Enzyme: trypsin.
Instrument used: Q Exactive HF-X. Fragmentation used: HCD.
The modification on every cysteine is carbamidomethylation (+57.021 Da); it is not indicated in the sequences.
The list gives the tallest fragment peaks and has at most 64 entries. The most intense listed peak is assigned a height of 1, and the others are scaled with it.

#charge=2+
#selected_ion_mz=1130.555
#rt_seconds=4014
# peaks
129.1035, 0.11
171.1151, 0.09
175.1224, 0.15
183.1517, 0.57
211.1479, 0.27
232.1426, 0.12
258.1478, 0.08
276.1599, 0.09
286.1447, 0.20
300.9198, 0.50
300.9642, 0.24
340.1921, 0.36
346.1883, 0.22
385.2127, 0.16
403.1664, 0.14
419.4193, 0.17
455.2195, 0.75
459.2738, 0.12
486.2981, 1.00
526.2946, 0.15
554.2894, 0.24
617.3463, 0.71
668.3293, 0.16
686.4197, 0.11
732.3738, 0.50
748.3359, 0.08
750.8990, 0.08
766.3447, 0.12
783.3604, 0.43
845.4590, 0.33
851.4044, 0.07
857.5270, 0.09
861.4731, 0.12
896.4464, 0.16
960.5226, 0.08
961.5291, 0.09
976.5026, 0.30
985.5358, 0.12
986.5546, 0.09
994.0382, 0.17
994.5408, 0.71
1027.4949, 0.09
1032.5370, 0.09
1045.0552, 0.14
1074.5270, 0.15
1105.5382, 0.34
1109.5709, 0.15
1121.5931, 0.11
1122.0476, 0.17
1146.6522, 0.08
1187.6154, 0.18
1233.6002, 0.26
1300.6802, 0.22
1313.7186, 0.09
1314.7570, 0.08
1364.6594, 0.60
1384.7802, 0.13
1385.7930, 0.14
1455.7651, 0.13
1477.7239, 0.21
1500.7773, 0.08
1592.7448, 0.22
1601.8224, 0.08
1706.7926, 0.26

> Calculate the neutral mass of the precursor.
It comes to 2259.095 Da, via (m/z − 1.00728) × 2.

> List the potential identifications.
PIEDVNDIMQEMIDGTINGR
Assignment confidence: 99%
Other contenders: nothing close

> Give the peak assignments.
175.1224: y1
183.1517: a2
211.1479: b2
232.1426: y2
286.1447: int IDG
340.1921: b3
346.1883: y3
455.2195: b4
459.2738: y4
526.2946: a5
554.2894: b5
617.3463: y6
668.3293: b6
732.3738: y7
766.3447: b7-NH3
783.3604: b7
845.4590: y8
896.4464: b8
976.5026: y9
1027.4949: b9
1105.5382: y10
1122.0476: precursor-NH3 2+
1233.6002: y11
1364.6594: y12
1477.7239: y13
1592.7448: y14
1706.7926: y15

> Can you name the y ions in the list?
y1, y2, y3, y4, y6, y7, y8, y9, y10, y11, y12, y13, y14 and y15.